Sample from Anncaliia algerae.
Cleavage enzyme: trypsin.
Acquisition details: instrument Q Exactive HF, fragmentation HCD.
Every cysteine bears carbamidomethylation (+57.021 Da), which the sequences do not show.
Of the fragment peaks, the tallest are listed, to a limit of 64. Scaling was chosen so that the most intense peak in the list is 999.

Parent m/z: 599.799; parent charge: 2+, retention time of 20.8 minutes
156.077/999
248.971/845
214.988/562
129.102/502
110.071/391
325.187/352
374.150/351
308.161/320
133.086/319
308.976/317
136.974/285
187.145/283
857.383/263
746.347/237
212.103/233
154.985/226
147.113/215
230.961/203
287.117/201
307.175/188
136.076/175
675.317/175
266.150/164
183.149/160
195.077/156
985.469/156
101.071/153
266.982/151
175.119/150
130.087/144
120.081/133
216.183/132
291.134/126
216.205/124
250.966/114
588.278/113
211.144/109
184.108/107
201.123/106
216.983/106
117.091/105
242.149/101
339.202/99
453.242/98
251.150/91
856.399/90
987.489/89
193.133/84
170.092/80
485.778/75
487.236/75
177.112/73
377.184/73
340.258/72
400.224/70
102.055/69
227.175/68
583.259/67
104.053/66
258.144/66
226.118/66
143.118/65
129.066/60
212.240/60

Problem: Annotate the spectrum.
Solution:
| m/z | ion |
|---|---|
| 156.077 | y_1 +H |
| 287.117 | y_2 +M |
| 374.150 | y_3 +S |
| 487.236 | y_4 +I |
| 588.278 | y_5 +T |
| 675.317 | y_6 +S |
| 746.347 | y_7 +A |
| 987.489 | y_9 +LQ |
| 212.103 | b_2 +NP |
| 325.187 | b_3 +L |
| 453.242 | b_4 +Q |
| 856.399 | y_8-H2O |
| 857.383 | y_8-NH3 |
| 195.077 | b_2-NH3 |
| 307.175 | b_3-H2O |
| 308.161 | b_3-NH3 |
| 184.108 | a_2 |
| 339.202 | internal PLQ |
| 101.071 | Q immonium |
| 104.053 | M immonium |
| 110.071 | H immonium |

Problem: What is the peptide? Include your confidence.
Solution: NPLQASTISMH
Assignment confidence: 99%

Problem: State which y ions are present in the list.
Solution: y1, y2, y3, y4, y5, y6, y7 and y9.